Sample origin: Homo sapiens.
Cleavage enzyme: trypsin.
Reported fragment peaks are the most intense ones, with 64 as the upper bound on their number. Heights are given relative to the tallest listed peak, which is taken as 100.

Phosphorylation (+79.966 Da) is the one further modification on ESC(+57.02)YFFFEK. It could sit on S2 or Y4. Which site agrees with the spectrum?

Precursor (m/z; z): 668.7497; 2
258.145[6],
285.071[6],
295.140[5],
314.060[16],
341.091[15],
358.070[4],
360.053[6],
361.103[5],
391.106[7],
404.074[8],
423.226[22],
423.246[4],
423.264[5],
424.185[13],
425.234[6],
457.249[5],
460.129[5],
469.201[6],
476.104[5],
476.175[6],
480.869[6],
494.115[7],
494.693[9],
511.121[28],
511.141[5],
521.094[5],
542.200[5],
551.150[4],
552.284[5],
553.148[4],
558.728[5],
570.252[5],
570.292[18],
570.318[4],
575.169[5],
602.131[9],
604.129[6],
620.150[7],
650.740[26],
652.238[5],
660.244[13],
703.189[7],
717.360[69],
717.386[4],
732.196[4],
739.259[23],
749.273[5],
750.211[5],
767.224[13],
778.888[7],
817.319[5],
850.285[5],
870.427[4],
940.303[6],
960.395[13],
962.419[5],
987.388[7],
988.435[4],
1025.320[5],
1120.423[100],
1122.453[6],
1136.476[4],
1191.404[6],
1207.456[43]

Fits Y4, not S2: y6 at 960.395 and y7 at 1120.423. With the modification at Y4, the peptide reads ESC(+57.02)Y(+79.97)FFFEK.

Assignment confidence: 99%
Identified fragments: y2-H2O 258.145, internal-Y(+79.97)F 391.106, y3 423.226, internal-FFE 424.185, y4-H2O 552.284, y4 570.292, b4-H2O 602.131, b4 620.150, precursor-NH3(2+) 660.244, y5 717.360, b5 767.224, y6 960.395, y7 1120.423, y8 1207.456